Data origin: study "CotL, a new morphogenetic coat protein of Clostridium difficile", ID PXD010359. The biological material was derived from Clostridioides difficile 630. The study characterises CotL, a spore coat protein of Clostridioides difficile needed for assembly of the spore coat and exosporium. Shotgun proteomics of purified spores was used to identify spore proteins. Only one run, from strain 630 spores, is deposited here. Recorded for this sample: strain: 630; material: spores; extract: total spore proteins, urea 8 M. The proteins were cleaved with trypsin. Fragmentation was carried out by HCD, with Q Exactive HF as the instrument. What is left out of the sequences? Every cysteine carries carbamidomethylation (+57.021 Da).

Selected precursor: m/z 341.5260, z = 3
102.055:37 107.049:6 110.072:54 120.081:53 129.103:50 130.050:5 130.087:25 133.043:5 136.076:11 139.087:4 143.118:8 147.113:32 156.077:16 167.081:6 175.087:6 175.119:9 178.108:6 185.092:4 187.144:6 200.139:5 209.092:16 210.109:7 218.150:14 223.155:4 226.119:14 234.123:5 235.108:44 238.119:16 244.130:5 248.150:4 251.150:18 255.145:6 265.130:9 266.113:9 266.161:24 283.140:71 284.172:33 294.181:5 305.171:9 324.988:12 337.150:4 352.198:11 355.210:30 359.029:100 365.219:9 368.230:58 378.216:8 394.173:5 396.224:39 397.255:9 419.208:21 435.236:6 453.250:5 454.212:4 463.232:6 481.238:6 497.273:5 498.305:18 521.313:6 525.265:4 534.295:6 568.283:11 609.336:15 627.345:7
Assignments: 147.113 = y1 +K | 284.172 = y2 +H | 397.255 = y3 +L | 498.305 = y4 +T | 627.345 = y5 +E | 226.119 = b2 +KN(-17.03) | 283.140 = b3 +G | 396.224 = b4 +L | 525.265 = b5 +E | 129.103 = y1-H2O | 130.087 = y1-NH3 | 266.161 = y2-H2O | 609.336 = y5-H2O | 305.171 = y5-H2O++ | 209.092 = b2-NH3 | 265.130 = b3-H2O | 266.113 = b3-NH3 | 378.216 = b4-H2O | 255.145 = a3 | 368.230 = a4 | 497.273 = a5 | 352.198 = TLH internal | 481.238 = ETLH internal | 102.055 = imm. E | 110.072 = imm. H
Top hit: KN(-17.03)GLETLHK
Estimated confidence: 70%
Runners-up: none found
Neutral mass: 1021.556 Da